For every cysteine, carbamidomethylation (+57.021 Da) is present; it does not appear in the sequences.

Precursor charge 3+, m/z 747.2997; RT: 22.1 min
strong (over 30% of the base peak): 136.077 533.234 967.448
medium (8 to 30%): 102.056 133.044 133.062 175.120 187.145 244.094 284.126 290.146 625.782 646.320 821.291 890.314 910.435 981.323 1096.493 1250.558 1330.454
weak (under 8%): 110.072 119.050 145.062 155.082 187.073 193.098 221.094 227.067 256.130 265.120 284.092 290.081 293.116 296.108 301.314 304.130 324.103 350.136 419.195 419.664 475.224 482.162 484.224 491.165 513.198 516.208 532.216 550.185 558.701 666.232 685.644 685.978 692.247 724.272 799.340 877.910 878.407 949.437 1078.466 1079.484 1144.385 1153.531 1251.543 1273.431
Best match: SGSYHCECYEGYTLNEDR (very strong, 99%)
Modified residues: only the fixed ones | Formula: C92H130N26O36S2 | Monoisotopic mass: 2238.8582 Da | Share of listed intensity explained: 71% | Source protein: Matrilin-3 (MATN3, O15232) | Organism: Homo sapiens | Observed mass: 2238.877 Da | Order not shown by the fragments: S1-G2, S3-H5, Y12-T13
Peaks accounted for:
| m/z | ion |
|---|---|
| 136.077 | immonium Y |
| 967.448 | y8 |
| 533.234 | y4 |
| 646.320 | y5 |
| 175.120 | y1 |
| 981.323 | b8 |
| 290.146 | y2 |
| 102.056 | immonium E |
| 1096.493 | y9 |
| 910.435 | y7 |
| 821.291 | b7 |
| 244.094 | internal-NE |
| 133.044 | immonium C(cam) |
| 1330.454 | b11 |
| 293.116 | internal-YE |
| 491.165 | b8++ |
| 193.098 | internal-GY-CO |
| 265.120 | internal-YT |
| 692.247 | b6 |
| 110.072 | immonium H |
| 949.437 | y8-H2O |
| 1273.431 | b10 |
| 513.198 | internal-YEGY |
| 516.208 | y4-NH3 |
| 532.216 | b5 |
| 1144.385 | b9 |
| 221.094 | internal-GY |
| 350.136 | internal-YEG |
| 419.195 | y3 |
| 482.162 | b8-H2O++ |
| 145.062 | b2 |
| 484.224 | y8++ |
| 187.073 | internal-EG |
| 475.224 | y8-H2O++ |
| 324.103 | internal-CY |
| 290.081 | internal-CE |
| 296.108 | internal-CY-CO |

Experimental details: The analysed material came from Homo sapiens. Recorded for this sample: material: explant culture medium; clinical group: normal (Collins grade 0-1); treatment: mechanical injury + TNF-alpha/IL-6/sIL-6R; dose: 60% strain impact; 25 ng/mL TNF-alpha + 50 ng/mL IL-6 + 250 ng/mL sIL-6R; time: pooled medium days 3-21; medium: low-glucose phenol red-free DMEM. The protease used was trypsin. Spectra from Q Exactive HF-X, fragmentation method HCD.